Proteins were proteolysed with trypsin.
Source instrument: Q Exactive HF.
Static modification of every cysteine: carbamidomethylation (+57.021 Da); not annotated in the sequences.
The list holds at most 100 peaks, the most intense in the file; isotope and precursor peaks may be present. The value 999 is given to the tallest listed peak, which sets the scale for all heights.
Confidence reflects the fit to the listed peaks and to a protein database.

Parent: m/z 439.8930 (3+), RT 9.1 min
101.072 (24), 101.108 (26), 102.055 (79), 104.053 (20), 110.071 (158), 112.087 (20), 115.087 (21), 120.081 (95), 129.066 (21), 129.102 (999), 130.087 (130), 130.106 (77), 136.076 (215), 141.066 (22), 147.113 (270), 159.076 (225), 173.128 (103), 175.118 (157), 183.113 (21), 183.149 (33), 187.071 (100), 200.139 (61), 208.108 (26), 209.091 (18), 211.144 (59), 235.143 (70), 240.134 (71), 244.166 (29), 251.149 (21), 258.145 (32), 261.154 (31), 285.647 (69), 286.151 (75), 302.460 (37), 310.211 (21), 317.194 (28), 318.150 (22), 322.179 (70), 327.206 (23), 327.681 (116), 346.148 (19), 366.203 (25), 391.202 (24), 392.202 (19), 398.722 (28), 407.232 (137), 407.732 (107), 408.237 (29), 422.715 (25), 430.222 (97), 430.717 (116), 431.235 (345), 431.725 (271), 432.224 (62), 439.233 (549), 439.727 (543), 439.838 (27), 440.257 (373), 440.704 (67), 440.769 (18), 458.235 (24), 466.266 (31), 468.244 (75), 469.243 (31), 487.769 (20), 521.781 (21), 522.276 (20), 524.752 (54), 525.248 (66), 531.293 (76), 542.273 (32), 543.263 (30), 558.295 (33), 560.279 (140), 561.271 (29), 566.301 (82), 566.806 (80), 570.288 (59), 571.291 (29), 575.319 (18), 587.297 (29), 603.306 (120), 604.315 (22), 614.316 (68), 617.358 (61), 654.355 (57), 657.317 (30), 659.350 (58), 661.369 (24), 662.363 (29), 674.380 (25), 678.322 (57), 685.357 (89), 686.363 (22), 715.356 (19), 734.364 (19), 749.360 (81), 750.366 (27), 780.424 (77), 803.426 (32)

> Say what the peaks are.
101.108 is imm K, 102.055 is imm E, 129.102 is y1-H2O, 130.087 is y1-NH3, 130.106 is y1-H2O 13C, 147.113 is y1, 159.076 is a2, 187.071 is b2, 466.266 is y8 2+, 521.781 is y9-H2O 2+, 558.295 is y5-NH3, 566.301 is y10 2+, 566.806 is y10 2+ 13C, 575.319 is y5, 674.380 is y6, 803.426 is y7

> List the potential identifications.
DAAEKEVDNAKK
Estimated probability: 99%

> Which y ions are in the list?
y1, y5, y6, y7, y8 and y10.

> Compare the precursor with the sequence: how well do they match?
The expected m/z is 439.8930, making the error 0.0 ppm.

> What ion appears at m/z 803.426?
m/z 803.426 is labelled y7, which refers to the last 7 residues (EVDNAKK), charge 1+.